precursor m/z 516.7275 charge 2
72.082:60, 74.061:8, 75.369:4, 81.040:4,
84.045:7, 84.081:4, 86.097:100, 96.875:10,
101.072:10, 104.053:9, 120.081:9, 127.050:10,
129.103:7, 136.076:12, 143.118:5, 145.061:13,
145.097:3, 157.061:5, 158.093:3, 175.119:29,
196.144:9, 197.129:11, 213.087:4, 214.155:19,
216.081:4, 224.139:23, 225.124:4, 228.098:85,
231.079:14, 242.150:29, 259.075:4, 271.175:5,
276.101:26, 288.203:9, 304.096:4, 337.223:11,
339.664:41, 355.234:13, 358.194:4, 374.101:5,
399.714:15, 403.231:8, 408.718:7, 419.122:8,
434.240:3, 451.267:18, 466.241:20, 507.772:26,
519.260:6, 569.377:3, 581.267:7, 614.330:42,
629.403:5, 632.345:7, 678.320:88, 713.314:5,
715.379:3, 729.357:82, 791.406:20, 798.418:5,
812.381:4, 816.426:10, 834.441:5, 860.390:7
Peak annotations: y1 +R (175.119); y2 +L (288.203); y3 +Y (451.267); y4 +Y (614.330); y5 +D (729.357); y6 +M (860.390); b2 +[Carbamidomethyl]-DM (304.096); b3 +D (419.122); y1-NH3 (158.093); y2-NH3 (271.175); y3-NH3 (434.240); a1 (145.061); a2 (276.101); Imm-L/I (86.097); Imm-M (104.053); Imm-Y (136.076)
Suggested sequence: [Carbamidomethyl]-DMDYYLR
ID confidence: fair, 75%
Lower-ranked matches: D[Carbamidomethyl]MDYYLR [speculative, 10%]

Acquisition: Sample conditions: organism: Synechococcus; treatment: cyanophage infection. The sample was digested using trypsin. Recorded with HCD fragmentation (instrument: Q Exactive).